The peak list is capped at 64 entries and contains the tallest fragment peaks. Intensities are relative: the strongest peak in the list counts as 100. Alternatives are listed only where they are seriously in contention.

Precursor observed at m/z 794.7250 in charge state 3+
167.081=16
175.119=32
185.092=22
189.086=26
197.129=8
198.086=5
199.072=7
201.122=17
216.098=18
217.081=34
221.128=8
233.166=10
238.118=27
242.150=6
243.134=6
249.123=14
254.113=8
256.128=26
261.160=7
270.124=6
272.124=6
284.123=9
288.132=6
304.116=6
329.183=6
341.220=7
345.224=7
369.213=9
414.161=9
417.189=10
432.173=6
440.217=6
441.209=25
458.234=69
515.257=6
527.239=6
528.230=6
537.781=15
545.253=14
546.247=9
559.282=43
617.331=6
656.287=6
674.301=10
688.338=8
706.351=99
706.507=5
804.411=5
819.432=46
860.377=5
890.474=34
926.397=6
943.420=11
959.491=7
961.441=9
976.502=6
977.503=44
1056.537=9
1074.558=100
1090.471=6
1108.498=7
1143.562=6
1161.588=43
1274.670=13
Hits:
#1 SESQLEWTFLSPSALFTPGER | 99%
Calculated monoisotopic mass: 2381.1539 Da
Precursor mass error: -0.3 ppm
Bond coverage: 16 of 20
Species: Cupriavidus metallidurans
Precursor neutral mass: 2381.153 Da
Order taken from the database: S1-E2, T8-F9, P18-E20
Fragment annotation:
m/z 167.081: internal SP-H2O
m/z 175.119: y1
m/z 185.092: internal SP
m/z 189.086: a2
m/z 198.086: internal SQ-H2O
m/z 199.072: b2-H2O
m/z 201.122: internal LS
m/z 216.098: internal SQ
m/z 217.081: b2
m/z 221.128: internal TF-CO
m/z 233.166: internal FL-CO
m/z 238.118: internal PSA-H2O
m/z 242.150: internal QL
m/z 243.134: internal LE
m/z 249.123: internal TF
m/z 254.113: internal SPS-H2O
m/z 256.128: internal PSA
m/z 261.160: internal FL
m/z 270.124: internal WT-H2O
m/z 272.124: internal SPS
m/z 284.123: internal PGE
m/z 288.132: internal WT
m/z 304.116: b3
m/z 329.183: internal SQL
m/z 369.213: internal PSAL
m/z 414.161: b4-H2O
m/z 432.173: b4
m/z 441.209: y4-NH3
m/z 458.234: y4
m/z 527.239: b5-H2O
m/z 528.230: b5-NH3
m/z 537.781: y10(2+)
m/z 545.253: b5
m/z 559.282: y5
m/z 617.331: internal PSALFT
m/z 656.287: b6-H2O
m/z 674.301: b6
m/z 688.338: y6-H2O
m/z 706.351: y6
m/z 819.432: y7
m/z 860.377: b7
m/z 890.474: y8
m/z 943.420: b8-H2O
m/z 959.491: y9-H2O
m/z 977.503: y9
m/z 1056.537: y10-H2O
m/z 1074.558: y10
m/z 1090.471: b9-H2O
m/z 1108.498: b9
m/z 1161.588: y11
m/z 1274.670: y12

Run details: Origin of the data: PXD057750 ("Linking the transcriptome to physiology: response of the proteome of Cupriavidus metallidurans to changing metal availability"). Species: Cupriavidus metallidurans CH34. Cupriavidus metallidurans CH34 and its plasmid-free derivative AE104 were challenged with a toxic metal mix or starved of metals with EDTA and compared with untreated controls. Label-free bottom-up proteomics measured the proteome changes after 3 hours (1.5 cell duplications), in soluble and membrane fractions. Recorded for this sample: medium: Tris-buffered mineral salt medium with sodium gluconate. Enzyme used for proteolysis: trypsin. Precursors were fragmented using HCD; instrument: Orbitrap Exploris 480.